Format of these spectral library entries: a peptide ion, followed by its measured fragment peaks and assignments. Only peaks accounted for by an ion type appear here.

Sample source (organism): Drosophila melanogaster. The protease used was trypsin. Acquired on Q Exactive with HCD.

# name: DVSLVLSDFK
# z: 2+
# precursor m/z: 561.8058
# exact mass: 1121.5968
m/z (Th), Relative [%], ion
120.081, 6, imm. F
129.102, 8, y1-H2O
130.086, 3, y1-NH3
147.113, 9, y1
173.128, 16, internal SL-CO
185.164, 4, internal LV-CO
187.108, 100, a2
201.123, 14, internal SL
213.160, 5, internal LV
215.102, 24, b2
276.170, 3, y2-H2O
282.180, 2, internal VSL-H2O
284.124, 20, b3-H2O
294.181, 24, y2
298.139, 3, internal LSD-H2O
300.192, 12, internal VSL
302.134, 11, b3
316.150, 6, internal LSD
397.207, 8, b4-H2O
409.207, 7, y3
413.275, 3, internal SLVL
415.218, 6, b4
463.218, 2, internal LSDF
478.227, 2, y4-H2O
496.239, 17, y4
591.312, 2, y5-H2O
609.323, 23, y5
708.392, 24, y6
821.473, 6, y7
890.493, 2, y8-H2O
908.508, 25, y8
Estimated probability: 99%

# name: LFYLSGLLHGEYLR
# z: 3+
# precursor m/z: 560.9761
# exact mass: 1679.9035
m/z (Th), Relative [%], ion
110.071, 23, imm. H
120.081, 100, imm. F
136.076, 85, imm. Y
175.119, 16, y1
201.123, 4, internal LS
233.165, 72, a2
240.134, 6, internal LSG-H2O
249.159, 32, internal YL-CO
251.150, 4, internal LH
258.145, 17, internal LSG
261.159, 29, b2
277.155, 10, internal YL
283.143, 18, internal FY-CO
311.139, 8, internal FY
371.229, 6, internal LSGL
387.698, 25, y6²⁺
444.240, 5, y7²⁺
451.265, 12, y3
529.293, 7, y9²⁺
572.809, 24, y10²⁺
580.308, 4, y4
629.351, 13, y11²⁺
637.330, 45, y5
710.883, 6, y12²⁺
711.385, 6, y12²⁺ isotope
774.388, 59, y6
887.472, 26, y7
1000.560, 4, y8
1057.578, 11, y9
1144.610, 32, y10
1257.700, 5, y11
Estimated probability: 99%

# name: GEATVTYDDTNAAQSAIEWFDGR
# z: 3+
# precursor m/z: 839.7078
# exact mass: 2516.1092
m/z (Th), Relative [%], ion
101.071, 18, imm. Q
120.081, 55, imm. F
136.076, 20, imm. Y
159.076, 18, a2
159.092, 28, imm. W
173.092, 11, internal AT
173.128, 18, internal TV-CO
187.071, 42, b2
201.123, 16, internal TV
232.140, 100, y2
258.108, 27, b3
341.145, 37, b4-H2O
347.167, 19, y3
359.155, 20, b4
440.213, 26, b5-H2O
458.222, 12, b5
494.235, 35, y4
541.262, 12, b6-H2O
680.317, 74, y5
791.345, 11, y6-H2O
809.356, 74, y6
922.442, 62, y7
993.478, 32, y8
1080.509, 54, y9
1191.540, 12, y10-NH3
1208.569, 25, y10
1279.601, 17, y11
Estimated probability: 99%

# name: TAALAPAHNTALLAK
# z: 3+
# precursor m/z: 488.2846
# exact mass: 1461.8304
m/z (Th), Relative [%], ion
110.072, 43, imm. H
129.102, 52, y1-H2O
130.086, 28, y1-NH3
143.082, 15, internal AA
145.097, 100, a2
147.113, 47, y1
157.133, 24, internal AL-CO
173.092, 68, b2
185.128, 28, internal AL
201.123, 21, y2-NH3
218.150, 18, y2
244.129, 17, b3
256.165, 11, internal AAL
434.256, 19, y8²⁺
518.301, 40, y10²⁺
553.820, 12, y11²⁺
554.322, 12, y11²⁺ isotope
1035.597, 10, y10
Estimated probability: 99%